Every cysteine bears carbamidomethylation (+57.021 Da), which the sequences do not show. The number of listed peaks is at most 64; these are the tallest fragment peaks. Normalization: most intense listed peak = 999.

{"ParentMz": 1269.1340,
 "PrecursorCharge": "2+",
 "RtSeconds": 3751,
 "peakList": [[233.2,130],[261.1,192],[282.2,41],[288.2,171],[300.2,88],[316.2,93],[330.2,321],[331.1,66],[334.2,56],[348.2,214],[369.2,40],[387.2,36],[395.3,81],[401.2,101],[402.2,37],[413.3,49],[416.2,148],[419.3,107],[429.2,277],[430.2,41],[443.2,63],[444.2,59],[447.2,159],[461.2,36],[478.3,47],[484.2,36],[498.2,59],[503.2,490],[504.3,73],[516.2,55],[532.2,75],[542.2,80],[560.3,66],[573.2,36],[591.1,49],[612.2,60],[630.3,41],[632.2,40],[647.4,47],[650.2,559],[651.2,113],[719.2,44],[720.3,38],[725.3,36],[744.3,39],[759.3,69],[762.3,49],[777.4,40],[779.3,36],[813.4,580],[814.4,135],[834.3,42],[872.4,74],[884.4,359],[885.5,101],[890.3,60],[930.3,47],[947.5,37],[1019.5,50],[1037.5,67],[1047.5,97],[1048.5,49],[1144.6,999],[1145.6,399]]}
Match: LFSVLSDQFQNNPYAYFSQLR
Match probability: 0.99
Mass error: +5.8 ppm
Bond coverage: 16 of 20
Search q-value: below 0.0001
Protein match: Pulcherriminic acid synthase (cypX, O34926)
Residues: 7-27
Taxon: Bacillus subtilis
Measured neutral mass: 2536.253 Da
Labelled peaks: 233.2 is a2, 261.1 is b2, 288.2 is y2, 330.2 is b3-H2O, 348.2 is b3, 416.2 is y3, 419.3 is a4, 429.2 is b4-H2O, 447.2 is b4, 503.2 is y4, 504.3 is y4 isotope, 532.2 is a5, 542.2 is b5-H2O, 560.3 is b5, 647.4 is b6, 650.2 is y5, 651.2 is y5 isotope, 744.3 is b7-H2O, 762.3 is b7, 813.4 is y6, 814.4 is y6 isotope, 872.4 is b8-H2O, 884.4 is y7, 885.5 is y7 isotope, 890.3 is b8, 1019.5 is b9-H2O, 1037.5 is b9, 1047.5 is y8, 1048.5 is y8 isotope, 1144.6 is y9, 1145.6 is y9 isotope

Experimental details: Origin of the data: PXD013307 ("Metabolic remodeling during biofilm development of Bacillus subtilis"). Source organism: Bacillus subtilis subsp. subtilis NCIB 3610 = ATCC 6051 = DSM 10. Proteins were proteolysed with trypsin. Fragmentation type: HCD. Expect fragment mass errors of up to 0.5 m/z.